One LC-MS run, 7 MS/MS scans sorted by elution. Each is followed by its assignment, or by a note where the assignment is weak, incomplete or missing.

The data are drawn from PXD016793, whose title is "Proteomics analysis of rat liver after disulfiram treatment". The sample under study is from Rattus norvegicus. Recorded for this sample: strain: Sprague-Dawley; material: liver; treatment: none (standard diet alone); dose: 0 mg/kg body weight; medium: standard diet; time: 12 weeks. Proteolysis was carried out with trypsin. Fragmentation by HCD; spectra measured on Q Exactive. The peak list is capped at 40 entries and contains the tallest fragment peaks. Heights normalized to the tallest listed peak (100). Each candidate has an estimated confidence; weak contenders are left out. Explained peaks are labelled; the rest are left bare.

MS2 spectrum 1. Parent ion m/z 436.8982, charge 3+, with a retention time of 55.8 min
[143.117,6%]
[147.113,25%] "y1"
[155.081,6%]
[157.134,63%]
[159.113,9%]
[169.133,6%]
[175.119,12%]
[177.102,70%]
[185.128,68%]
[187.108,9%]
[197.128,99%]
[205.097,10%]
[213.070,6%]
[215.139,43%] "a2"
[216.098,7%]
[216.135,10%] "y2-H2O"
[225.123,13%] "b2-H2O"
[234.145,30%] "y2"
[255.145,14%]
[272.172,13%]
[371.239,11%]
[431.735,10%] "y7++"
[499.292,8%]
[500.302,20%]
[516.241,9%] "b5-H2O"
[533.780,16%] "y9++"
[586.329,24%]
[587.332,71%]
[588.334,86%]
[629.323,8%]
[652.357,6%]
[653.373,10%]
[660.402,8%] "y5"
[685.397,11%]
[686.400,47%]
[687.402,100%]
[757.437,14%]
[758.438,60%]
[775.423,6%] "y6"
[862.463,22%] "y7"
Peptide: EIGFSDK(+57.02)QISK
Match confidence: 70%

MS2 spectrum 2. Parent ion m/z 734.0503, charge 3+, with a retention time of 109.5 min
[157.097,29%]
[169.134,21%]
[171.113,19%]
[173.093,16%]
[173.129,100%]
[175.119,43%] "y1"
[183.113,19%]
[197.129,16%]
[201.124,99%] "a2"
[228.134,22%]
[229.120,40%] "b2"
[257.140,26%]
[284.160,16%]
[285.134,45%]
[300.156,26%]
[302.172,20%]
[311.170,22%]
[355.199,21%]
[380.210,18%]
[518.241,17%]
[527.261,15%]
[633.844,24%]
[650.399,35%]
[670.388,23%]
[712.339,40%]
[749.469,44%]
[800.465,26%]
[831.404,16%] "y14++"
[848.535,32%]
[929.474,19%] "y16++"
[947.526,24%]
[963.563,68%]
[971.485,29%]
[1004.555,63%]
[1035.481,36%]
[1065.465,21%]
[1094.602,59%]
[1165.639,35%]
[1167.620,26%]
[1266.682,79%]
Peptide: EVIPVNILDAQEEM(+15.99)KEVAR via the M+1 peak
Match confidence: 60%

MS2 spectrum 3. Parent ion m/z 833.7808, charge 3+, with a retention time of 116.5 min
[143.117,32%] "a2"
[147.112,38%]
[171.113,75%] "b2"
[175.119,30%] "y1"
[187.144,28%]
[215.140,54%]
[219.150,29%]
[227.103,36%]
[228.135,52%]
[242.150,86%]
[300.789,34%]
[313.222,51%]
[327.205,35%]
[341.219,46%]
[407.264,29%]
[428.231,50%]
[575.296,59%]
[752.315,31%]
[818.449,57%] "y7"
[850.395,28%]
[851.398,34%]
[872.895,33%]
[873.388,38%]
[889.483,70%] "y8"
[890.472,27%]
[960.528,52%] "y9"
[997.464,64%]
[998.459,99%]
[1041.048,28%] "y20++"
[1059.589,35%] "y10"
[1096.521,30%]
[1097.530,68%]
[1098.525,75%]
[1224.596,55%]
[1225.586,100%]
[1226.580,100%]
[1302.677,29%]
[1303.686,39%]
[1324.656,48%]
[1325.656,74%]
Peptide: VAFTGSTEVGHLIQVAAGSSNLK(+57.02)R
Match confidence: 35%

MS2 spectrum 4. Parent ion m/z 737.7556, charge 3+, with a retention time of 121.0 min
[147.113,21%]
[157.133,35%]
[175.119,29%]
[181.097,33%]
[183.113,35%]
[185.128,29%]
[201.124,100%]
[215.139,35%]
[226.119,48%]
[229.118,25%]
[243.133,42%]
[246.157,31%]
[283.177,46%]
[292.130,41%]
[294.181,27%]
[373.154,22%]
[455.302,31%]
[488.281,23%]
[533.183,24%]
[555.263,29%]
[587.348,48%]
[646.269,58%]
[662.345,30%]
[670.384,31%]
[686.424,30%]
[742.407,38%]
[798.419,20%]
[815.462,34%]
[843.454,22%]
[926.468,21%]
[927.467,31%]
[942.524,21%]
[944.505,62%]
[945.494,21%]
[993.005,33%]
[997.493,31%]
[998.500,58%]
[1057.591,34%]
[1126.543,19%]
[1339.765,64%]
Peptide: unknown

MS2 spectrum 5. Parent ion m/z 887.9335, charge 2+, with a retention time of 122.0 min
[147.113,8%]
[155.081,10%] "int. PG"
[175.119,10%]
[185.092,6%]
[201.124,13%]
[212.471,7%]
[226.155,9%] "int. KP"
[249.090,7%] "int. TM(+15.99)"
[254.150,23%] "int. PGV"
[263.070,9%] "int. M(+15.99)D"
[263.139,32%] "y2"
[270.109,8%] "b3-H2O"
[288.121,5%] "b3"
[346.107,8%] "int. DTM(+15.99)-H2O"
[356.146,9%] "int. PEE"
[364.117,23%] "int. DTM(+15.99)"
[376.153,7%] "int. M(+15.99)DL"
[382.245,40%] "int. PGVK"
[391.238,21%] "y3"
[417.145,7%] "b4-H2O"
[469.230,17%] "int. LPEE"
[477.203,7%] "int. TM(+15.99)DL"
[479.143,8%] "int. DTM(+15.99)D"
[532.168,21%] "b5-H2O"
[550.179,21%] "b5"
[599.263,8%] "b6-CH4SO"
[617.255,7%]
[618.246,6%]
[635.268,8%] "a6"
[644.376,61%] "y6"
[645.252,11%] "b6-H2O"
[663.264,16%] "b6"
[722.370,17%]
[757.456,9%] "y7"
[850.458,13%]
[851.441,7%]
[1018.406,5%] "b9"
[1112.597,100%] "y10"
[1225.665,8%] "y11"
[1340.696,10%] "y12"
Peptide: ADTM(+15.99)DLPEELPGVKPF
Match confidence: 99%
Modifications: oxidation on M4 | Bond coverage: 8 of 15 | Order not fixed by the main ion series: A1-T3, P7-E9, P11-V13, P15-F16

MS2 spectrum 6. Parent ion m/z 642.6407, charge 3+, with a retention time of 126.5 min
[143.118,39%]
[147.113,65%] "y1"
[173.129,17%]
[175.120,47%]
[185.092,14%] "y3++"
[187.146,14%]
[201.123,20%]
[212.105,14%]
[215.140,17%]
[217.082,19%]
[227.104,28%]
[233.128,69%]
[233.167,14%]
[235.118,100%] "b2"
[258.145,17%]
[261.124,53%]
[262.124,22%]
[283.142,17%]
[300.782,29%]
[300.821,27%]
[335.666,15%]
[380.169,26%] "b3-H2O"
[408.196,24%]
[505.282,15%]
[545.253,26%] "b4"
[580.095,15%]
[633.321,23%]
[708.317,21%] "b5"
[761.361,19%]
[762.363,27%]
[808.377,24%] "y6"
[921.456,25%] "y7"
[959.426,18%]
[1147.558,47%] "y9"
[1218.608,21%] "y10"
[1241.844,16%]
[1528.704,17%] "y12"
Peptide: HPYFYAPELLYYAEK plus a sodium ion in place of a proton (+21.982 Da), site not determined
Match confidence: 90%

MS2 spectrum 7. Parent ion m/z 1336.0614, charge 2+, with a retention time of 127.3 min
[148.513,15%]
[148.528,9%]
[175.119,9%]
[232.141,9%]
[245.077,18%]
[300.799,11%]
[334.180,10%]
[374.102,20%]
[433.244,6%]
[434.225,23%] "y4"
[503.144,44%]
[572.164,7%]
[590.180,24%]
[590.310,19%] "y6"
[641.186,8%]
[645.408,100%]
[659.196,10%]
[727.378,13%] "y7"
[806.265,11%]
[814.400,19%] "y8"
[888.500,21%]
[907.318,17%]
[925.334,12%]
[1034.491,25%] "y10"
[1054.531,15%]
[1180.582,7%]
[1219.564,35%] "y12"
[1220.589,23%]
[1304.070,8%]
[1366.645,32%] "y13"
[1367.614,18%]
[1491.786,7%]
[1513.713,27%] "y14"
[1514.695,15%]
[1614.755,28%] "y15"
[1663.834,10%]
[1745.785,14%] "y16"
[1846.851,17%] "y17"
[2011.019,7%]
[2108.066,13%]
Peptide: QMDESSFTMTFFGQGYSHGVSAEK
Match confidence: 90%
Modifications: none | Bond coverage: 11 of 23 | Order not fixed by the main ion series: Q1-F7, G13-Q14, G15-Y16, G19-V20, S21-K24